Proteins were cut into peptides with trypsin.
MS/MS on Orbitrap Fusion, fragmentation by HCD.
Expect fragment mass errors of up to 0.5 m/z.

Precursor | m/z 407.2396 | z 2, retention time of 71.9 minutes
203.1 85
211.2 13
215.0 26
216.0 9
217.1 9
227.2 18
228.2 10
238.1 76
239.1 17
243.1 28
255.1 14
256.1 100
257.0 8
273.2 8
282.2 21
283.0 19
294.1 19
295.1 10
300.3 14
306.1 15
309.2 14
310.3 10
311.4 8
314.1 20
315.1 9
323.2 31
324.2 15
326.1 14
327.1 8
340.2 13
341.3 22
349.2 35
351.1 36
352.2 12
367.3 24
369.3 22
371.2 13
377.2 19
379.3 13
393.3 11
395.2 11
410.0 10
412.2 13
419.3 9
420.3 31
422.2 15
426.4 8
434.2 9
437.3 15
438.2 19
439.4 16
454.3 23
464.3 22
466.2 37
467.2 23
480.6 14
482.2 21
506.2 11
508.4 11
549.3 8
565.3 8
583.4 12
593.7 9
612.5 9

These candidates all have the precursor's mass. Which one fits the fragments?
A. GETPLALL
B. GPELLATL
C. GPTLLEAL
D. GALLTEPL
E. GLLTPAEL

Candidate C. How many b and y ions match? 0 for A, 0 for B, 4 for C, 0 for D and 1 for E.

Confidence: 95%
Fragment ions: 203.1 (y2), 256.1 (b3), 369.3 (b4), 482.2 (b5), 238.1 (b3-H2O), 351.1 (b4-H2O), 352.2 (b4-H2O+i)